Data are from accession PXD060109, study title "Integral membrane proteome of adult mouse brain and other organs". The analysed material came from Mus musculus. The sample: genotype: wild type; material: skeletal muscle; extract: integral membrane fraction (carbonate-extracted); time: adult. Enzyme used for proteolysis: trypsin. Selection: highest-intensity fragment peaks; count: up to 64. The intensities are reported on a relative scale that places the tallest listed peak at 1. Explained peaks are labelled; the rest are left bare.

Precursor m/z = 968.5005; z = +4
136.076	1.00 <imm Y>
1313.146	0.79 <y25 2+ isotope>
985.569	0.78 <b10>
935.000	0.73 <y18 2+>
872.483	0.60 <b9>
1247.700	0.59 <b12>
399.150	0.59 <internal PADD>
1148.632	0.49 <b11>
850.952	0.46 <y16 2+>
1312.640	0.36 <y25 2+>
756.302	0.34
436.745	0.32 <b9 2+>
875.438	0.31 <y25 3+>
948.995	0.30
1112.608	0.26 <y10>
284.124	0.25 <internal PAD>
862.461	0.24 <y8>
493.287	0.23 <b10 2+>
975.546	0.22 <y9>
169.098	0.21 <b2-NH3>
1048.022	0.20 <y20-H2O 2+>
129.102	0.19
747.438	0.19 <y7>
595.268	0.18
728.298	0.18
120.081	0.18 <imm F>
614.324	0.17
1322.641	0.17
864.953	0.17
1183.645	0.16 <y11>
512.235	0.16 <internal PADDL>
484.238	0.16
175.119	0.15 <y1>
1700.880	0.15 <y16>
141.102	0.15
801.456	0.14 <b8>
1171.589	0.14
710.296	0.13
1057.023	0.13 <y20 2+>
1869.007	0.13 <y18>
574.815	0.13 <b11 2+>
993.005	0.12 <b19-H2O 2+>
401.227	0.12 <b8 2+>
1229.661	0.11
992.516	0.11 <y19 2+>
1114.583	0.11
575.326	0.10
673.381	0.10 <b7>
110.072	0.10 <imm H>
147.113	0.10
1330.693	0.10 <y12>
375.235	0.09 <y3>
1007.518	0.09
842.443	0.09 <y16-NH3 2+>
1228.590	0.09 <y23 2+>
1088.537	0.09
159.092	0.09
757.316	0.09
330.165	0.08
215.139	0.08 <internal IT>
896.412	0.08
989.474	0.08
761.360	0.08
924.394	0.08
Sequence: KGSITSVQAIYVPADDLT(fo)DPAPATTFAHLDATTVLSR
Estimated confidence: 0.85
Molecular formula: C171H272N44O58 | Theoretical neutral mass: 3869.9687 Da | Error: +1.1 ppm | Share of listed intensity explained: 76% | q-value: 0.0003 | From protein: ATP synthase F(1) complex catalytic subunit beta, mitochondrial (Atp5f1b, P56480) | Protein positions: 351-387 | Organism: Mus musculus | Precursor neutral mass: 3869.973 Da